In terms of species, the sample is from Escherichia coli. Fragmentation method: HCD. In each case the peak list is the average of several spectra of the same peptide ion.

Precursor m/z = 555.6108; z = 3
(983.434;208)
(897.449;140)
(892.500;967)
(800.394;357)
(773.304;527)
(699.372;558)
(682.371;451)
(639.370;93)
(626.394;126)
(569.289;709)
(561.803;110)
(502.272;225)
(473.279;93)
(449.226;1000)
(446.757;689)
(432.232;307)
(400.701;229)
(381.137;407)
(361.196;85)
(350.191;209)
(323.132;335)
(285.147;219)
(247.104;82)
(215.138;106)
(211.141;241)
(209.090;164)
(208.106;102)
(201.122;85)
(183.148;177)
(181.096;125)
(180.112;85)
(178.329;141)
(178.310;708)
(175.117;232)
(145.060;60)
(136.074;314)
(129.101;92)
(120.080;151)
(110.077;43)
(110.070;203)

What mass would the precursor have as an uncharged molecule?
That works out to 1663.811 Da: (m/z − 1.00728) × 3.

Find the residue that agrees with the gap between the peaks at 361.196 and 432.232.
The spacing of 71.036 matches alanine (A), whose residue mass is 71.037.

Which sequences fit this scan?
1) Q[Gln->pyro-Glu]PNGYTEPLLHAWR 0.99

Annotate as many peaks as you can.
110.070 is imm(H); 136.074 is imm(Y); 175.117 is y1; 181.096 is a2; 183.148 is int(PL-CO); 208.106 is y3-NH3++; 209.090 is b2; 211.141 is int(PL); 285.147 is y4++; 323.132 is b3; 361.196 is y2; 432.232 is y3; 446.757 is y7++; 502.272 is y8-H2O++; 561.803 is y9++; 569.289 is y4; 682.371 is y5; 773.304 is b7; 892.500 is y7; 983.434 is b9